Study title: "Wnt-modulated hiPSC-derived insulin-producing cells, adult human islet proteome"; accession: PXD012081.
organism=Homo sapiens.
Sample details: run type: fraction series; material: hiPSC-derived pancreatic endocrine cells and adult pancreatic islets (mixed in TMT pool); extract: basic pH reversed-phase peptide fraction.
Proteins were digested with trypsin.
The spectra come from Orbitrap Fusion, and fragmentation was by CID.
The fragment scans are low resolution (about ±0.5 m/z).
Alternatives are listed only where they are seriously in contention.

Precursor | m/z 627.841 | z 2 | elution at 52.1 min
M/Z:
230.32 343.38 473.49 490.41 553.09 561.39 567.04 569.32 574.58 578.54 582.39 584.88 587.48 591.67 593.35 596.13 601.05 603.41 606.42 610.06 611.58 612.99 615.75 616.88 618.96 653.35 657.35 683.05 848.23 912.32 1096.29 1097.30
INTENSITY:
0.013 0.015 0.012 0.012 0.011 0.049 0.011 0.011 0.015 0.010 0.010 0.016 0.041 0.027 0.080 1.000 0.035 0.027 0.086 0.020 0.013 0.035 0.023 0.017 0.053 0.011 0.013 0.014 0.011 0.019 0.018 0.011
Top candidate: (+229.16)-LFLSNM(+15.99)ER
Confidence: 90%
Other candidates: none in contention
Modifications: a TMT 6/10/11-plex tag on the N-terminus and oxidation on M6; Molecular formula: C52[13C]4H92N13[15N]O16S; Calculated monoisotopic mass: 1253.6641 Da; Intensity explained: 5%; Backbone bonds with an ion: 1 of 7; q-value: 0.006; Protein match: Inositol monophosphatase 2 (IMPA2, O14732); Protein positions: 185-192; Organism: Homo sapiens
Annotated peaks: 603.41 is b3 | 618.96 is precursor-H2O^2+